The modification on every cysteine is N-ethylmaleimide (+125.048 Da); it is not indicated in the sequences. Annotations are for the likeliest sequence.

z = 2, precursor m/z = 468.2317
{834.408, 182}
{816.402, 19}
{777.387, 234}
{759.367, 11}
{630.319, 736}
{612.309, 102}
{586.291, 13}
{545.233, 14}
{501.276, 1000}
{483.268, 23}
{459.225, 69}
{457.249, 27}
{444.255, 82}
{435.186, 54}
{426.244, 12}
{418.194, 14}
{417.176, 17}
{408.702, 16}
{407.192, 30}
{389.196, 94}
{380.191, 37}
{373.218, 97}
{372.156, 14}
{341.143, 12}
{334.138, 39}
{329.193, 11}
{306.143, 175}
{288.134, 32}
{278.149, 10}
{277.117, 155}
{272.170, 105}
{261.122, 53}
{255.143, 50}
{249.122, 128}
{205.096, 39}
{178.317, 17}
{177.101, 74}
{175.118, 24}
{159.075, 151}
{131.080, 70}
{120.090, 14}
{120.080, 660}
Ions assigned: 175.118 = y1; 272.170 = y2; 373.218 = y3; 444.255 = y4; 501.276 = y5; 630.319 = y6; 777.387 = y7; 389.196 = y7^2+; 834.408 = y8; 159.075 = b2; 306.143 = b3; 435.186 = b4; 255.143 = y2-17; 426.244 = y4-18; 483.268 = y5-18; 612.309 = y6-18; 380.191 = y7-18^2+; 816.402 = y8-18; 408.702 = y8-18^2+; 288.134 = b3-18; 417.176 = b4-18; 545.233 = b6-18; 131.080 = a2; 278.149 = a3; 407.192 = a4; 459.225 = precursor-18^2+; 177.101 = internal-GF-28; 205.096 = internal-GF; 249.122 = internal-FE-28; 277.117 = internal-FE; 334.138 = internal-GFE; 120.080 = immonium F
Likeliest peptide: TGFEGATPR (near certain, 99%)
Elemental formula: C40H62N12O14
Mass error: -2.1 ppm
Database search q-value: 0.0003
Measured neutral mass: 934.449 Da
Residues the ladder does not order: none

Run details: Species listed for the study: Yarrowia lipolytica and Rhodotorula toruloides. Proteins were digested with trypsin. Fragmentation | HCD.